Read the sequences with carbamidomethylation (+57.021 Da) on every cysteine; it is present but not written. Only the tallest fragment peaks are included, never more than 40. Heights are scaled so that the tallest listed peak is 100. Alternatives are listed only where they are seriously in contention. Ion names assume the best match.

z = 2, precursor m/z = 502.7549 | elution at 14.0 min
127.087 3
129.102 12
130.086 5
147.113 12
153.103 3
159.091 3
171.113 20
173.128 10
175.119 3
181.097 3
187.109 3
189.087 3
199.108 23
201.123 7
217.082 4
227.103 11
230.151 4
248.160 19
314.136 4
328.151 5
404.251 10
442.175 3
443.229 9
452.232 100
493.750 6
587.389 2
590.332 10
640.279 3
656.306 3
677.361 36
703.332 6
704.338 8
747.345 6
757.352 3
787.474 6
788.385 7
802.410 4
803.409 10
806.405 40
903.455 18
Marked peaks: 147.113 = y1 +K; 248.160 = y2 +T; 404.251 = y4 +GV; 590.332 = y5 +W; 677.361 = y6 +S; 806.405 = y7 +E; 903.455 = y8 +P; 452.232 = y8^2+; 199.108 = b2 +TP; 328.151 = b3 +E; 757.352 = b7; 129.102 = y1-H2O; 130.086 = y1-NH3; 230.151 = y2-H2O; 443.229 = y8-H2O^2+; 181.097 = b2-H2O; 171.113 = a2; 493.750 = prec-H2O^2+; 173.128 = int(VT-CO); 189.087 = int(ES-CO); 201.123 = int(VT); 217.082 = int(ES); 227.103 = int(PE); 314.136 = int(PES); 656.306 = int(PESWGV); 159.091 = Imm-W
Ranking: {"TPESWGVTK": "secure"}
Modified residues: none; Molecular formula: C45H69N11O15; Monoisotopic mass: 1003.4975 Da; Matched intensity: 85%; Cleavages seen: 7 of 8; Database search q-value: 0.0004; Neutral mass: 1003.495 Da; Specificity: one end was not made by the enzyme; Stretches of unproven order: G6-V7

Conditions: Sample organism: Scophthalmus maximus. Sample details: material: liver lipid droplets; time: 48 hours post-injection; treatment: PBS injection (control). Proteins were proteolysed with trypsin. Data were collected with HCD fragmentation on Q Exactive HF.